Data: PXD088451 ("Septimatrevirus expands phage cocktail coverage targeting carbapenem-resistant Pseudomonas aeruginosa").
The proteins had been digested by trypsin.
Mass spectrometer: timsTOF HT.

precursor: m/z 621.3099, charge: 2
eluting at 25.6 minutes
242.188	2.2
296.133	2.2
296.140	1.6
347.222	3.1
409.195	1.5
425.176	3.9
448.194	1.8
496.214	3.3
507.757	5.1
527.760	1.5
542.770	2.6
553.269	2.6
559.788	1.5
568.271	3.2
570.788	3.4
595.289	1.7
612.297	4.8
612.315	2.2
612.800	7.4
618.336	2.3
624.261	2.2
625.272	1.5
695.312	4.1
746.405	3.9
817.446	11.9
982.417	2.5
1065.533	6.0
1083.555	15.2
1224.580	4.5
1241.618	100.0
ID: TGHEAQAAESLK 0.99
Molecular formula: C51H84N16O20
Calculated mass: 1240.6048 Da
Error: +0.4 ppm
Intensity explained: 36%
Backbone bonds with an ion: 9 of 11
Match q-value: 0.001
Measured neutral mass: 1240.605 Da
Specificity: one end was not made by the enzyme
Fragment assignments: 1083.56 -> y10 | 817.45 -> y8 | 612.80 -> prec-NH3^2 | 1065.53 -> y10-H2O | 612.30 -> prec-H2O^2 | 695.31 -> b7 | 746.41 -> y7 | 425.18 -> b4 | 570.79 -> y11^2 | 496.21 -> b5 | 982.42 -> b10 | 618.34 -> y6 | 296.13 -> b3 | 242.19 -> y2-H2O | 448.19 -> b9^2